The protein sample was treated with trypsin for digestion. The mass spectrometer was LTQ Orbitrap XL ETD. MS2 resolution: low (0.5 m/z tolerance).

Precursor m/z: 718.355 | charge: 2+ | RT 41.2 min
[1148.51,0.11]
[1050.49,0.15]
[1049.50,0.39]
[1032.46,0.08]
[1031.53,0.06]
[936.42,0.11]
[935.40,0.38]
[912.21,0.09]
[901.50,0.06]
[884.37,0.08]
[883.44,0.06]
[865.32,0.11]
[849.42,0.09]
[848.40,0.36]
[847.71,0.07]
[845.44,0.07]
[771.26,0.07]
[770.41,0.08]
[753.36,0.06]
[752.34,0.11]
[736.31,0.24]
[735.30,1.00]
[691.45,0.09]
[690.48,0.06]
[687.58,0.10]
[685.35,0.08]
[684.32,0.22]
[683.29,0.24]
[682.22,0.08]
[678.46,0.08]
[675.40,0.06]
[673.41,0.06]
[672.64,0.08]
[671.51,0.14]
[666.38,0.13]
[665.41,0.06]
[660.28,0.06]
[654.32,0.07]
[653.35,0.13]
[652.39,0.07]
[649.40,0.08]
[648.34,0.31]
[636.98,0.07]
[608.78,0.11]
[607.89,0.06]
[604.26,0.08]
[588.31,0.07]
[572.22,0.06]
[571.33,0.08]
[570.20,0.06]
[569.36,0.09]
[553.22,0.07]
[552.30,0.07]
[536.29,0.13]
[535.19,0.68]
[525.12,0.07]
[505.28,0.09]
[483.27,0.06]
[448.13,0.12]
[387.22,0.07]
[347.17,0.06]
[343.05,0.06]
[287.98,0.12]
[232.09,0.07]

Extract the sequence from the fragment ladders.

Precursor (2+) at m/z 718.355: neutral mass 1434.695 Da.

y series, C-terminal end first, starting from the mass of water plus a proton (19.018):
y2 232.09: +213.07 = a gap (could be G + R, or N + V, in either order)
y3 347.17: +115.08 = D
y4 448.13: +100.96 = T
y5 535.19: +87.06 = S
y6 648.34: +113.15 = L/I
y7 735.30: +86.96 = S
y8 848.40: +113.10 = L/I
y9 935.40: +87.00 = S
y10 1049.50: +114.10 = N
y11 1148.51: +99.01 = V
The whole peptide (MH+) lies 287.19 above the last y ion, matching a gap (could be M + R, or T + W, in either order)

b series, N-terminal end first, starting from the mass of a proton (1.007):
b? 287.98: +286.97 = a gap (could be M + R, or T + W, in either order)
b? 387.22: +99.24 = V
b? 588.31: +201.09 = a gap (could be N + S, in either order)
b? 901.50: +313.19 = a gap, left open

These steps get as far as [286.97]VNSLSLSTD[213.07], leaving the gaps open. L stands for leucine or isoleucine, which have the same mass.

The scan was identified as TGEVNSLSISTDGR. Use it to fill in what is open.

- TGE: calculated 287.112, observed 286.97
- GR: calculated 213.123, observed 213.07
The whole peptide comes to 1434.695 Da, against 1434.695 measured.

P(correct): 0.99
Annotated peaks: y(2) = 232.09, b(3) = 287.98, y(3) = 347.17, b(4) = 387.22, y(4) = 448.13, b(5)-18 = 483.27, y(10)^2 = 525.12, y(5) = 535.19, y(5) isotope = 536.29, b(6)-17 = 571.33, b(6) = 588.31, y(6) = 648.34, y(6) isotope = 649.40, b(7)-18 = 683.29, y(7) = 735.30, y(7) isotope = 736.31, b(8)-18 = 770.41, y(8) = 848.40, y(8) isotope = 849.42, b(9)-18 = 883.44, b(9)-17 = 884.37, b(9) = 901.50, y(9) = 935.40, y(9) isotope = 936.42, y(10)-18 = 1031.53, y(10)-17 = 1032.46, y(10) = 1049.50, y(10) isotope = 1050.49, y(11) = 1148.51